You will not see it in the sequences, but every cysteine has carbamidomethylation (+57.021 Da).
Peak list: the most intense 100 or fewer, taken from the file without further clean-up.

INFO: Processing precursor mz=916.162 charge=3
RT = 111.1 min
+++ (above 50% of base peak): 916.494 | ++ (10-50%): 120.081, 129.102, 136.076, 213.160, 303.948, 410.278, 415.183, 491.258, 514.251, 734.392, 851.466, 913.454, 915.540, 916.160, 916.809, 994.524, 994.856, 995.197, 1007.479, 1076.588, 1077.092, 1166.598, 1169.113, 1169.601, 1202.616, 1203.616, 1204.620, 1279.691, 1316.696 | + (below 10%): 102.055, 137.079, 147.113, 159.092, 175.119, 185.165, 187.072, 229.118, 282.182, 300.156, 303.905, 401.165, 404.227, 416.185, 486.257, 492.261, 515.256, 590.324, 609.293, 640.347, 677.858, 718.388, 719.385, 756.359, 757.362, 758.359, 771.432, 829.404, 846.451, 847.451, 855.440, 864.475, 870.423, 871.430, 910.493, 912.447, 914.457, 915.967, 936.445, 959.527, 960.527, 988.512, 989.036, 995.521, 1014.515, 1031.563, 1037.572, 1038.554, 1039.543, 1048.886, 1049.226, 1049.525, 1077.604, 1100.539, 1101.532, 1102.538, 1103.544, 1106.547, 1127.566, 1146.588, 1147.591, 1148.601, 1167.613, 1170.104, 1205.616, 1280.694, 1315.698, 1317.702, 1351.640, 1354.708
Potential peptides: {"KPALPYTPGSDVAGIIESVGDKVSAFK": "90%"}
Chemical formula: C125H200N30O39; Share of listed intensity explained: 37%; Protein's organism: Mus musculus; Measured neutral mass: 2745.464 Da; Residues whose order the peaks leave open: K1-L4, P5-T7, P8-D11, V12-G14, S18-V19, G20-F26
Peak identities: 147.113 y1+ +K | 851.466 y8+ | 1037.572 y10+ +SV | 1166.598 y11+ +E | 1279.691 y12+ +I | 640.347 y12++ | 988.512 y20++ | 1169.113 y23++ +PYT | 410.278 b4+ | 771.432 b7+ +PYT | 1127.566 b11+ | 1354.708 b14+ +VAG | 677.858 b14++ | 734.392 b15++ +I | 129.102 y1-H2O+ | 994.524 b10-H2O+ | 846.451 b17-H2O++ | 910.493 parent-NH3+++ | 916.160 parent+++ | 282.182 internal PAL | 102.055 imm E | 120.081 imm F | 136.076 imm Y | 137.079 imm Y isotope | 916.494 parent+++ isotope | 995.521 b10-H2O+ isotope | 1280.694 y12+ isotope

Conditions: Sample organism: Mus musculus. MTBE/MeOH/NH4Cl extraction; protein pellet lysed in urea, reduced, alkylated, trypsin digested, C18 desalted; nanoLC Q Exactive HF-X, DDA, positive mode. Experimental condition: genotype: wild type; health: healthy. Protein digestion was performed with trypsin. Instrument: Q Exactive HF-X, HCD.